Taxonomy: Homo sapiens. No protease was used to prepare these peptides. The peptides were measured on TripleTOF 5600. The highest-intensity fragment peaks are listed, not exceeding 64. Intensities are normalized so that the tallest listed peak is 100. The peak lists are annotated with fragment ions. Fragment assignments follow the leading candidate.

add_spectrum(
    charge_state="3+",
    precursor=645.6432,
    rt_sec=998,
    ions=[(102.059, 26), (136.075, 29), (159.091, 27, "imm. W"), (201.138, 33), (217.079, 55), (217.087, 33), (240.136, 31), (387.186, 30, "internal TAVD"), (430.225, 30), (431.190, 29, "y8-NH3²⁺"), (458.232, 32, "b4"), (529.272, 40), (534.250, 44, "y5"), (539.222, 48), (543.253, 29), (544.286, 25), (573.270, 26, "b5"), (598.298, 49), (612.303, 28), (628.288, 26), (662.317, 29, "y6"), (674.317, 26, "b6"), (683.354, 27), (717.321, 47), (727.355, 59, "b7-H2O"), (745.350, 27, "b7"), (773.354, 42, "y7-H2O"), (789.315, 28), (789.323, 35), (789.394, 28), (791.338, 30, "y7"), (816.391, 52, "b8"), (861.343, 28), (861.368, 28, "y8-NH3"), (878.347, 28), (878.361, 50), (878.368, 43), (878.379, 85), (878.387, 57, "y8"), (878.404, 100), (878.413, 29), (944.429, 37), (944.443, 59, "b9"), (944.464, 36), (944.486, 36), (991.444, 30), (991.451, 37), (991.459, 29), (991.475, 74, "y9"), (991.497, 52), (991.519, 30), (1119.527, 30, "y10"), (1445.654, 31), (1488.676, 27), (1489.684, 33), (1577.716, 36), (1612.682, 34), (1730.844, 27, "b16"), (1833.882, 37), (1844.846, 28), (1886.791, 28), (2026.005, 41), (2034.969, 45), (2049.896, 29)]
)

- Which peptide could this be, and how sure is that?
  WTAVDTAAQISEQKSNDA
Conf.: 99%

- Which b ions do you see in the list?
  b4, b5, b6, b7, b8, b9 and b16.

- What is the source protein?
  HLA class I histocompatibility antigen, alpha chain E (HLA-E, P13747), residues 154 to 171.

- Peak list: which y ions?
  y5, y6, y7, y8, y9 and y10.

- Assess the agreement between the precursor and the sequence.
  Calculated m/z 645.6412 implies an error of +3.1 ppm.